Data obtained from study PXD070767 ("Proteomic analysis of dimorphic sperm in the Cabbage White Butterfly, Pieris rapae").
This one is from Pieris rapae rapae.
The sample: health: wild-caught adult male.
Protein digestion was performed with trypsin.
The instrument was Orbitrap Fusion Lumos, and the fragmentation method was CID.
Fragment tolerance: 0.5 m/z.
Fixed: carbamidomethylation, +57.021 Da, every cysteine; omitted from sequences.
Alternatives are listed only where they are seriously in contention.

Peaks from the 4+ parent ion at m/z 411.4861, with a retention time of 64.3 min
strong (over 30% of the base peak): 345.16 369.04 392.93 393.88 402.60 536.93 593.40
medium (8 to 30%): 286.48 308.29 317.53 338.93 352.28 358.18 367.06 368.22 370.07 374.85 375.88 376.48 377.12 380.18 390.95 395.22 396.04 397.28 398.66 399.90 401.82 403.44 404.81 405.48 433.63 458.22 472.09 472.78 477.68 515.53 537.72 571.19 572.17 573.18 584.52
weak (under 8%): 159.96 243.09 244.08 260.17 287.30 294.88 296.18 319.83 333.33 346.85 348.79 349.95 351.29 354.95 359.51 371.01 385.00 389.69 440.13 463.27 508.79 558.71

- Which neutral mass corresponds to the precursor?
  It is 1641.915 Da, since (m/z − 1.00728) × 4 gives that value.

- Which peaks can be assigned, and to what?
  y3 (345.16), y4 (458.22), y5 (571.19), b9^2 (536.93), b10^2 (593.40), y4-H2O (440.13), b8^2 or y8^2 (472.09)

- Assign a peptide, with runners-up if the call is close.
  DKKTDLEIELITPK [probable]